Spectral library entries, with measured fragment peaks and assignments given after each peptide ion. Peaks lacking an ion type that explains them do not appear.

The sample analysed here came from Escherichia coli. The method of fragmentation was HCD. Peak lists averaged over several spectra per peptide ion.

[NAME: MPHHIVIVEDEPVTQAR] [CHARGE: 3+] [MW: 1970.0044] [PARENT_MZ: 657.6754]
          m/z (Th) Relative intensity              label
--------------------------------------------------------
           671.383                100                y6+
           475.263                 33                y4+
           175.119                 31                y1+
           915.454                 27                y8+
           574.331                 25                y5+
           828.456                 25                b7+
           715.369                 19                b6+
           800.428                 16                y7+
          1044.493                 16                y9+
           616.303                 15                b5+
           344.145                  8       internal-VED
           246.156                  6                y2+
           503.217                  6                b4+
           584.329                  6     internal-PHHIV
           158.092                  5            y1-NH3+
           336.193                  5               y6++
           487.278                  5      internal-HHIV
           927.524                  5                b8+
           697.414                  5    internal-PHHIVI
           388.209                  4       internal-HHI
          1256.638                  4               y11+
           374.214                  4                y3+
Match confidence: 99%

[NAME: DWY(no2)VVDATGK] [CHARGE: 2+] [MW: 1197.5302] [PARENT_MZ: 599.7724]
          m/z (Th) Relative intensity              label
--------------------------------------------------------
           274.119                100                a2+
           897.431                 45                y8+
           302.113                 40                b2+
           590.315                 36                y6+
           159.092                 33         immonium W
           305.182                 31                y3+
           491.246                 30                y5+
           689.383                 29                y7+
           376.220                 28                y4+
           284.103                 26            b2-H2O+
           129.103                 23            y1-H2O+
           204.135                 21                y2+
           510.164                 18                b3+
           147.113                 18                y1+
           130.087                 12            y1-NH3+
           358.209                  8            y4-H2O+
           136.076                  8         immonium Y
           522.218                  8 internal-Y(no2)VVD
           286.140                  8       internal-VDA
           187.108                  7            y2-NH3+
           215.103                  7        internal-VD
           186.124                  6            y2-H2O+
           280.130                  5 internal-Y(no2)V-CO
           314.172                  5       internal-VVD
           308.124                  5   internal-Y(no2)V
           141.066                  5    internal-TG-H2O
           171.150                  5     internal-VV-CO
           159.077                  5        internal-TG
           199.144                  4        internal-VV
           879.418                  4            y8-H2O+
           187.070                  3        internal-DA
Match confidence: 99%

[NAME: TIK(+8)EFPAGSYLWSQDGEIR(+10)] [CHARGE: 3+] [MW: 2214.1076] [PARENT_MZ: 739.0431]
          m/z (Th) Relative intensity              label
--------------------------------------------------------
           136.075                100         immonium Y
           159.091                 56         immonium W
           814.390                 52                y7+
           185.127                 48                y1+
           484.274                 48                y4+
          1000.469                 41                y8+
           298.210                 37                y2+
           120.081                 36         immonium F
           187.143                 22                a2+
           101.071                 17         immonium Q
           599.301                 15                y5+
           197.128                 15            b2-H2O+
           727.359                 14                y6+
           141.102                 13     internal-PA-CO
           102.055                 12         immonium E
           187.071                 10        internal-GE
           226.118                 10       internal-PAG
           215.138                  9                b2+
           169.097                  8        internal-PA
          1113.552                  8                y9+
           627.357                  7                b5+
           159.076                  7     internal-GE-CO
           129.066                  6        internal-AG
           710.333                  6            y6-NH3+
           921.488                  5            b9-H2O+
           480.288                  5                b4+
           939.497                  5                b9+
           313.150                  5      internal-PAGS
           302.097                  5       internal-DGE
           982.453                  4            y8-H2O+
           243.133                  4        internal-EI
           796.374                  4            y7-H2O+
           589.293                  4    internal-PAGSYL
           413.226                  4   internal-K(+8)EF
           244.092                  3        internal-QD
Match confidence: 99%